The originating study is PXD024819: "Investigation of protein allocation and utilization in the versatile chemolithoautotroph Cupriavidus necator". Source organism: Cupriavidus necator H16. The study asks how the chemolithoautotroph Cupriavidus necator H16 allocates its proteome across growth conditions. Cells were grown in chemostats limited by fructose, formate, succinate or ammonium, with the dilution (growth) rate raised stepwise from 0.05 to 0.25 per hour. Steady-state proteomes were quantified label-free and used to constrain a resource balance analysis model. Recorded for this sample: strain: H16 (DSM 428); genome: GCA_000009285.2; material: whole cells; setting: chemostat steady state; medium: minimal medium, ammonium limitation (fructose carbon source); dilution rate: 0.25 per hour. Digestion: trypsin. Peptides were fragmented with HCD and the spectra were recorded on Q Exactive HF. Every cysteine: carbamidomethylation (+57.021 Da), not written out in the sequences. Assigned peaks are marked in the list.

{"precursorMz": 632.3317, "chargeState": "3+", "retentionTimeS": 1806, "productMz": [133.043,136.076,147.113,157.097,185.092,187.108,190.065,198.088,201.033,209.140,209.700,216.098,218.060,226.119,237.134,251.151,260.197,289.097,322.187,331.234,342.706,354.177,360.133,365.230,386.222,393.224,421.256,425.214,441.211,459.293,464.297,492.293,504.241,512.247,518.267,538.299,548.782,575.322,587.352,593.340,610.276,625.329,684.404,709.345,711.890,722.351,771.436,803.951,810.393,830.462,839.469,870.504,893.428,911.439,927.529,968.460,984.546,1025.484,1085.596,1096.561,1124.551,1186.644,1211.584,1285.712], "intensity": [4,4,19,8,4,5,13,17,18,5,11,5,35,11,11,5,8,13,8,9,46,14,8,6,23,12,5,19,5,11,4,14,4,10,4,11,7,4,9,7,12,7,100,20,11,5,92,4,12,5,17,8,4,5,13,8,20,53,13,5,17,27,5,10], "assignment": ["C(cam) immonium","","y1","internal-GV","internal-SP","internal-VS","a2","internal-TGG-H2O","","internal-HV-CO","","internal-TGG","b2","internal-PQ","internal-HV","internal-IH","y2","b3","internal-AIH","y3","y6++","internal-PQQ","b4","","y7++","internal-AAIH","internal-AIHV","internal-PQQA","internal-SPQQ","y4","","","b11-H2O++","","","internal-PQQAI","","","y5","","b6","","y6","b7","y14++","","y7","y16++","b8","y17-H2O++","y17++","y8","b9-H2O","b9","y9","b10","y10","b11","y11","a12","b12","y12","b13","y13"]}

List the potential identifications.
GCAAIHVTTGGVSPQQAIK
P(correct): 99%